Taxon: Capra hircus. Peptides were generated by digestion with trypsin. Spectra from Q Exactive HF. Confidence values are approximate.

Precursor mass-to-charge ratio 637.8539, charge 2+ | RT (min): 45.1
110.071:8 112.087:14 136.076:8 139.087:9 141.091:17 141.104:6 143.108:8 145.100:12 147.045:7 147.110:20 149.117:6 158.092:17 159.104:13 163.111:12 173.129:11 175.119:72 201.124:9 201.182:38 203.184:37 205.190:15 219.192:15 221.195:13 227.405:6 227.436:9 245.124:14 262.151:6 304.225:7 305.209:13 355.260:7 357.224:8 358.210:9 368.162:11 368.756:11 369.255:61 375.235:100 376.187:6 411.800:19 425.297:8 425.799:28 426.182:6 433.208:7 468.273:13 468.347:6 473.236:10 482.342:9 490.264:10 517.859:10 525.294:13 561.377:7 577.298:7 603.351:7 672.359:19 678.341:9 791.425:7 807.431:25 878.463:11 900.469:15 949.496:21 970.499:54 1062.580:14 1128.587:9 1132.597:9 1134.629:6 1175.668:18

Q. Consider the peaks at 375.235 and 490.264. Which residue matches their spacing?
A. The separation is 115.029, consistent with aspartate (D) at residue mass 115.027.

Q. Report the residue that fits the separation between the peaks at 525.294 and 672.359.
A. A residue mass of 147.068, that of phenylalanine (F), matches the observed gap of 147.065.

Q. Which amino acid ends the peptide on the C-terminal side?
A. It is arginine (R).

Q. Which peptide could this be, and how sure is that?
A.
#1 [iTRAQ8plex]-YGFIDLSR - very strong, 99%

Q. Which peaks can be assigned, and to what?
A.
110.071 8 ?
112.087 14 Imm-R-NH3
136.076 8 Imm-Y
139.087 9 ?
141.091 17 ?
141.104 6 ?
143.108 8 ?
145.100 12 ?
147.045 7 ?
147.110 20 ?
149.117 6 ?
158.092 17 y1-NH3
159.104 13 ?
163.111 12 ?
173.129 11 ?
175.119 72 y1
201.124 9 ?
201.182 38 ?
203.184 37 ?
205.190 15 ?
219.192 15 ?
221.195 13 ?
227.405 6 ?
227.436 9 ?
245.124 14 y2-NH3
262.151 6 y2
304.225 7 ?
305.209 13 ?
355.260 7 ?
357.224 8 y3-H2O
358.210 9 y3-NH3
368.162 11 ?
368.756 11 ?
369.255 61 ?
375.235 100 y3
376.187 6 int. FID
411.800 19 ?
425.297 8 ?
425.799 28 ?
426.182 6 ?
433.208 7 int. GFID
468.273 13 b1
468.347 6 ?
473.236 10 y4-NH3
482.342 9 ?
490.264 10 y4
517.859 10 ?
525.294 13 b2
561.377 7 ?
577.298 7 ?
603.351 7 y5
672.359 19 b3
678.341 9 ?
791.425 7 ?
807.431 25 y7
878.463 11 ?
900.469 15 b5
949.496 21 ?
970.499 54 ?
1062.580 14 ?
1128.587 9 ?
1132.597 9 ?
1134.629 6 ?
1175.668 18 ?
Further peaks fit a co-eluting peptide: [iTRAQ8plex]-K[iTRAQ8plex]LIASLTSDSLR, 3+, precursor 638.06. Ions: 678.341 y6; 791.425 y7; 949.496 y9; 1062.580 y10